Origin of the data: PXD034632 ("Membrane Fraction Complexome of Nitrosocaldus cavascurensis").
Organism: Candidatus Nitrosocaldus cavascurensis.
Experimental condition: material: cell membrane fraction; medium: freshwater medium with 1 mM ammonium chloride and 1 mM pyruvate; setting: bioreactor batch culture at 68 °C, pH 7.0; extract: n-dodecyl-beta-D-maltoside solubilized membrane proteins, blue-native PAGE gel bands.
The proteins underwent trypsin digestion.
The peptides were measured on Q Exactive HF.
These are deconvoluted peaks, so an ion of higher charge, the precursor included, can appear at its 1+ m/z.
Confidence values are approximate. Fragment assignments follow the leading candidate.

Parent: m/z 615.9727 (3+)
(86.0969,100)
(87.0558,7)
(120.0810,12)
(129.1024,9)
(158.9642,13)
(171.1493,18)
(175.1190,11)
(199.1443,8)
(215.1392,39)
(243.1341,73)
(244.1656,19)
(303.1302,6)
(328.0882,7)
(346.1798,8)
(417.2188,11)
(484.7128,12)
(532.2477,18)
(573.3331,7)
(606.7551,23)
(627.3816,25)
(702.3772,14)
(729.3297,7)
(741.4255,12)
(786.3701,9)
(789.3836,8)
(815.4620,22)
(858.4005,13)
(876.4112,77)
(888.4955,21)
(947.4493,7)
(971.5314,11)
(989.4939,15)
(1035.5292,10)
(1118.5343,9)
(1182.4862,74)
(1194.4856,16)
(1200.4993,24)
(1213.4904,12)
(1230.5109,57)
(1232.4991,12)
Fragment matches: 86.0969 [immonium L/I], 87.0558 [immonium N], 175.1190 [y1], 303.1302 [internal ASGS], 346.1798 [y3], 417.2188 [y4], 532.2477 [y5], 786.3701 [b7], 789.3836 [y8], 858.4005 [y9-H2O], 876.4112 [y9], 947.4493 [y10]
Sequence: EPVVVDM(ox)LASGSIDANGR
Match confidence: 0.90
Mods: oxidation on M7
Elemental formula: C76H128N22O29S
Calculated monoisotopic mass: 1844.8938 Da
Cleavages seen: 8 of 17
From protein: Uncharacterized protein (NCAV_1290, A0A2K5AS50)
Organism: Candidatus Nitrosocaldus
Order not fixed by the main ion series: E1-M7, G11-I13, N16-G17